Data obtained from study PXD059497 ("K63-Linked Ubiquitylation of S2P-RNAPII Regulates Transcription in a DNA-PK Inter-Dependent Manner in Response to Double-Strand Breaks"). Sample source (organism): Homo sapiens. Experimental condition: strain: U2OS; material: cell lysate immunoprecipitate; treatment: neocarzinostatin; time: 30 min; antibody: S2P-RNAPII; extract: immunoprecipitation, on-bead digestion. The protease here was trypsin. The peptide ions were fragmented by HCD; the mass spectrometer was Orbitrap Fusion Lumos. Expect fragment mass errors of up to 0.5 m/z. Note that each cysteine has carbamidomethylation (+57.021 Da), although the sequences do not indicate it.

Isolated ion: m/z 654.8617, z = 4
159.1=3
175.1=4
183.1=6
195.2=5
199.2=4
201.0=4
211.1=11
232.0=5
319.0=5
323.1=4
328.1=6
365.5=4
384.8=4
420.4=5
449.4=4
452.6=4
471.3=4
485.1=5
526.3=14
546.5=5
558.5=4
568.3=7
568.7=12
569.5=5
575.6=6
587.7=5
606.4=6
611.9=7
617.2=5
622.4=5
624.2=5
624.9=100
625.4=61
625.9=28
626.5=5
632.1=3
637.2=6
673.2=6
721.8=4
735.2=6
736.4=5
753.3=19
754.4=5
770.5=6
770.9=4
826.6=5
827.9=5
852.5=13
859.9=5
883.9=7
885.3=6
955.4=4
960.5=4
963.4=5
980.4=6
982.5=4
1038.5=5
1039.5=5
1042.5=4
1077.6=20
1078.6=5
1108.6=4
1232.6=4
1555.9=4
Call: LPPGRKPPGPPPGPPPPQVVQMYGR
Chance of being right: 99%
Mods: none; Molecular formula: C121H190N34O29S; Precursor error: +0.7 ppm; Protein's organism: Homo sapiens; Order not fixed by the main ion series: L1-P2, P3-G13, P17-Q18, V20-Q21, M22-Y23
Interpreted peaks: 175.1 y1, 211.1 b2, 232.0 y2, 526.3 y4, 624.9 b13++, 637.2 y5-NH3, 721.8 b15++, 753.3 y6, 754.4 y6 isotope, 852.5 y7, 1077.6 y9, 1078.6 y9 isotope